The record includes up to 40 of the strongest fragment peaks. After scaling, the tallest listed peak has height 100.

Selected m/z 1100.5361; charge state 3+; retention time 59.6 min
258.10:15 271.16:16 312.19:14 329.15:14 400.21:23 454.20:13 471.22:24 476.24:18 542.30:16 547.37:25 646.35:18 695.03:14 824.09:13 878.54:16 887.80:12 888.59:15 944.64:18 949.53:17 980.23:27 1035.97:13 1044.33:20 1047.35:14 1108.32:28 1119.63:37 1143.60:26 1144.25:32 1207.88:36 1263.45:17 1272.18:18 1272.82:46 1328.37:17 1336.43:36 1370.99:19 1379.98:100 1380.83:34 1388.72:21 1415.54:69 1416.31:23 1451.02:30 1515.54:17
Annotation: 476.24 is y5 | 547.37 is y6 +A | 646.35 is y7 +V | 878.54 is y9 +TM | 949.53 is y10 +A | 1119.63 is y12 +GL | 1388.72 is y15 +PGD | 695.03 is y15^2 | 887.80 is y18^2 +ERT | 944.64 is y19^2 +L | 980.23 is y20^2 +A | 1044.33 is y21^2 +Q | 1108.32 is y22^2 +Q | 1143.60 is y23^2 +A | 1207.88 is y24^2 +Q | 1272.18 is y25^2 +E | 1336.43 is y26^2 +Q | 1379.98 is y27^2 +S | 1415.54 is y28^2 +A | 1451.02 is y29^2 +A | 1515.54 is y30^2 +E | 271.16 is b3 +AAQ | 400.21 is b4 +E | 471.22 is b5 +A | 542.30 is b6 +A | 454.20 is b5-17
Plausible peptides:
- AAQEAASQEQAQQALERTPGDGLATMVAGSQGK: 0.99
PTMs: none
Chemical formula: C134H223N43O52S
Explained intensity: 71%
Cleavages seen: 20 of 32
Species: Homo sapiens
Observed mass: 3298.586 Da

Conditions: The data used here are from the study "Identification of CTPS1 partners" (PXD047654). The sample was obtained from Homo sapiens. Recorded for this sample: strain: HEK293T; material: cells; extract: GFP-Trap immunoprecipitate, on-bead tryptic digest. Peptides were generated by digestion with trypsin. Instrument and fragmentation method: Orbitrap Fusion, HCD. Fragment m/z values are accurate only to about 0.5.